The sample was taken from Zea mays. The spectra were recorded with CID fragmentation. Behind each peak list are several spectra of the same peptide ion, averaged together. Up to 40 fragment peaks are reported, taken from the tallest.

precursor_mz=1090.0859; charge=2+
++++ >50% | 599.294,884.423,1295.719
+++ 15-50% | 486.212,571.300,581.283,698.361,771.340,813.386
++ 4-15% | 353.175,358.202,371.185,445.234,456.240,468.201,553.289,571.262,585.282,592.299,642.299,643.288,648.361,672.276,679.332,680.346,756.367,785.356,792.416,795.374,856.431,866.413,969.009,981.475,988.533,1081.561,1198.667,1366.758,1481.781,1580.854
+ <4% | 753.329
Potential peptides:
- EIQDIVDAPPLPVLSFSPNK 99%
Modified residues: none
Matched intensity: 87%
Bonds covered: 14 of 19
Peak identities:
ion	m/z
y3	358.20
y4	445.23
y5	592.30
y6	679.33
y7	792.42
y9	988.53
y11	1198.67
y12	1295.72
y12^2	648.36
y13	1366.76
y14	1481.78
y15	1580.85
y18^2	969.01
b3	371.19
b4	486.21
b5	599.29
b6	698.36
b7	813.39
b8	884.42
b9	981.48
b3-H2O	353.18
b4-H2O	468.20
b5-H2O	581.28
b6-H2O	680.35
b7-H2O	795.37
b8-H2O	866.41
a5	571.30
a8	856.43
precursor-NH3^2	1081.56
QDIV internal	456.24